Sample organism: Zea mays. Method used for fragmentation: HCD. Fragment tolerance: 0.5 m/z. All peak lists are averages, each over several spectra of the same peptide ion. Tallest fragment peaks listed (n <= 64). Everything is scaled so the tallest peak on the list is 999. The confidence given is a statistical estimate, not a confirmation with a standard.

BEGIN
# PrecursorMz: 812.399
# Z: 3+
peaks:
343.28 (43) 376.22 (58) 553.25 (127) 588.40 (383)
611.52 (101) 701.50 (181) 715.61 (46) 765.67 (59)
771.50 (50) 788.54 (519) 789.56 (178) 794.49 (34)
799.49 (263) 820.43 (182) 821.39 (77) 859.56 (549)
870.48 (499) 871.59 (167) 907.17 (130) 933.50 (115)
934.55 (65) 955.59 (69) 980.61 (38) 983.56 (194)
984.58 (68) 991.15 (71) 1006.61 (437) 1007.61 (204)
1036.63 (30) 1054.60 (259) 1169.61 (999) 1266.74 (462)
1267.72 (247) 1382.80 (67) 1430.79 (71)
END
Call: DRPTAEEALADPYFASLANVER (99%)
Chemical formula: C106H163N29O37
Backbone bonds with an ion: 9 of 21
Peak assignments:
588.40: y5
701.50: y6
788.54: y7
859.56: y8
1006.61: y9
1266.74: y11
799.49: b7
870.48: b8
1054.60: b10
715.61: b13^2
1036.63: b10-18
955.59: a9
983.56: b9 or y18^2
1169.61: y10 or b11
789.56: y7 13C
871.59: b8 13C
1007.61: y9 13C
1267.72: y11 13C